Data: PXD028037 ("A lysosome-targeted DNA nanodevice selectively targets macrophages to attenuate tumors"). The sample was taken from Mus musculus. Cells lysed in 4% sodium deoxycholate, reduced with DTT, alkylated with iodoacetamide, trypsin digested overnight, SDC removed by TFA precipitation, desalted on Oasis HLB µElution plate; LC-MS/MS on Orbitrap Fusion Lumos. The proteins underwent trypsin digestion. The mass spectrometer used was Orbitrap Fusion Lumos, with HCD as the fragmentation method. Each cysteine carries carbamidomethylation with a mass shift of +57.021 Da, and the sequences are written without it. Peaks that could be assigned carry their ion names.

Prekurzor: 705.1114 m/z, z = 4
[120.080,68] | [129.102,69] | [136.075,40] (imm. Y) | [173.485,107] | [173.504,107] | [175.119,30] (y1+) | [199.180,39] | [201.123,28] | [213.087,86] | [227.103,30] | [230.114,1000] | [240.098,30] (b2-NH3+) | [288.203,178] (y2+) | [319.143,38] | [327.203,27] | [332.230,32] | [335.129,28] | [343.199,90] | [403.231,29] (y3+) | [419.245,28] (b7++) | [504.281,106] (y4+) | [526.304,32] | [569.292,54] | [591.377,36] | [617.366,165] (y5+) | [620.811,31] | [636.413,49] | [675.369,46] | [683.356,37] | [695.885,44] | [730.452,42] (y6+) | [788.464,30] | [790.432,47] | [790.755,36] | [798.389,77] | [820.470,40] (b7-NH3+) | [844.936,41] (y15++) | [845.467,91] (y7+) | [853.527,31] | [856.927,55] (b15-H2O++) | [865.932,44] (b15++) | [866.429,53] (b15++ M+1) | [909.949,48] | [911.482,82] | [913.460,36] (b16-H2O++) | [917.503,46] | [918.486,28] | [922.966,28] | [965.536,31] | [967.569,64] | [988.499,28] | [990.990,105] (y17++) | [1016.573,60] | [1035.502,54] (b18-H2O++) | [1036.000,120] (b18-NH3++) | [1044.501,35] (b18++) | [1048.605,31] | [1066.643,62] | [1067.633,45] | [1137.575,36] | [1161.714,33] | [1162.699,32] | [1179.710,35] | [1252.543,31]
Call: QQKEPLIYESDRDGAIEDIITDLR (90%)
PTMs: none
Precursor mass error: -1.0 ppm
Share of listed intensity explained: 30%
Backbone bonds with an ion: 10 of 23
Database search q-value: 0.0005
Organism: Mus musculus